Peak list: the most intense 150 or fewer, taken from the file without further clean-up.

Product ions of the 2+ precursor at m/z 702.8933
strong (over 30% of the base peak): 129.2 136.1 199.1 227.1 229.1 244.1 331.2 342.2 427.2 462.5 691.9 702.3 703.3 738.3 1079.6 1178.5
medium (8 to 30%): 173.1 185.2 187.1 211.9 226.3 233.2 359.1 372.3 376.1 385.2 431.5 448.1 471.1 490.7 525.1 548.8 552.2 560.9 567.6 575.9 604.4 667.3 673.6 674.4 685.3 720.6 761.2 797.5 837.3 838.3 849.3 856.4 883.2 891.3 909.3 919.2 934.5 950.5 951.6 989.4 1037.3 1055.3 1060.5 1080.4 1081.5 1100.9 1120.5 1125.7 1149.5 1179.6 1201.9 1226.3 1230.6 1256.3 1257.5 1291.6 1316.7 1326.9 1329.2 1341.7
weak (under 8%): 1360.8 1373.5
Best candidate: LIVELVEFMSPK (confidence 0.99)
Mods: none
Formula: C66H109N13O18S
Monoisotopic mass: 1403.7734 Da
Mass error: -1.0 ppm
Intensity explained: 29%
Bond coverage: 8 of 11
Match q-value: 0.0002
Precursor neutral mass: 1403.772 Da
Order not fixed by the main ion series: E7-M9, P11-K12
Interpreted peaks: 129.2 y1-H2O, 199.1 a2, 226.3 y2-H2O, 227.1 b2, 244.1 y2, 331.2 y3, 667.3 b6, 738.3 y6, 837.3 y7, 838.3 y7 iso1, 950.5 y8, 951.6 y8 iso1, 1079.6 y9, 1080.4 y9 iso1, 1178.5 y10, 1179.6 y10 iso1, 1291.6 y11

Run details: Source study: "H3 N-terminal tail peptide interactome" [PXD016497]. Source species: Xenopus laevis. The sample: material: egg extract; extract: biotinylated H3.3 N-terminal tail peptide pull-down, streptavidin beads. The digest was prepared with trypsin. Which instrument and fragmentation? Orbitrap Fusion and HCD. Fragment masses are of low resolution, good to about 0.5 m/z.